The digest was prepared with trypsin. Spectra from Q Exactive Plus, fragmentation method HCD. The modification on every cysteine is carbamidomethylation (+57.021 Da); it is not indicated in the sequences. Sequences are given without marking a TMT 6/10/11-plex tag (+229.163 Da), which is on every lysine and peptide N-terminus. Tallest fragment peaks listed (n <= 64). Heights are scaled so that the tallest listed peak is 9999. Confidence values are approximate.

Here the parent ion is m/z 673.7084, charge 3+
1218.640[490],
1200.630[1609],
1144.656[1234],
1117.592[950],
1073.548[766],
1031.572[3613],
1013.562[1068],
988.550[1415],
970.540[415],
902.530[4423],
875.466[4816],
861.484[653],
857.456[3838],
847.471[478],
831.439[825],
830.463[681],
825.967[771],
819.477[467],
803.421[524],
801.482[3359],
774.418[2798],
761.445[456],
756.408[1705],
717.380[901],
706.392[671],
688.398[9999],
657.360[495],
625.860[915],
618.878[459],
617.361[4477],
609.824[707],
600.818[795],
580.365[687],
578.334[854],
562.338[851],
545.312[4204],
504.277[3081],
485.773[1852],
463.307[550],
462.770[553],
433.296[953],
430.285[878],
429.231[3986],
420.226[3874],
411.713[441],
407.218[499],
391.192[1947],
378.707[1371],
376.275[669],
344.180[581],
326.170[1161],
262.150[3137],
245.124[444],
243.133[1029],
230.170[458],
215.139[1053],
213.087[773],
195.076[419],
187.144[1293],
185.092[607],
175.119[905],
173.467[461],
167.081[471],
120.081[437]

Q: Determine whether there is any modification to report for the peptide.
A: No, none to report.

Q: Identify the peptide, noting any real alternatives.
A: {"SLDQTTLETIALLESR": "99%"}

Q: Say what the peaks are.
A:
688.40  y6
875.47  b6
617.36  y5
902.53  y8
545.31  b3
857.46  b6-H2O
1031.57  y9
801.48  y7
262.15  y2
504.28  y4
774.42  b5
391.19  y3
756.41  b5-H2O
1200.63  b9-H2O
988.55  b7
187.14  TL-CO internal
1144.66  y10
326.17  TLE-H2O internal
1013.56  y9-H2O
215.14  TL internal
243.13  LE internal
1117.59  b8
175.12  y1
430.29  b2
344.18  TLE internal
1218.64  b9
847.47  a6
230.17  cleaved tag
245.12  y2-NH3
970.54  b7-H2O

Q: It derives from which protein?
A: Nuclear distribution protein (CTHT_0010570, G0S0M7, Chaetomium thermophilum), residues 4 to 19.

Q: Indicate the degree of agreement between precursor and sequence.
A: The deviation from the calculated m/z of 673.7106 is -3.2 ppm.

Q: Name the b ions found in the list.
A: b2, b3, b5, b6, b7, b8 and b9.

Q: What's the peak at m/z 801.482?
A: For m/z 801.482, the assignment is y7: the last 7 residues (IALLESR), charge 1+.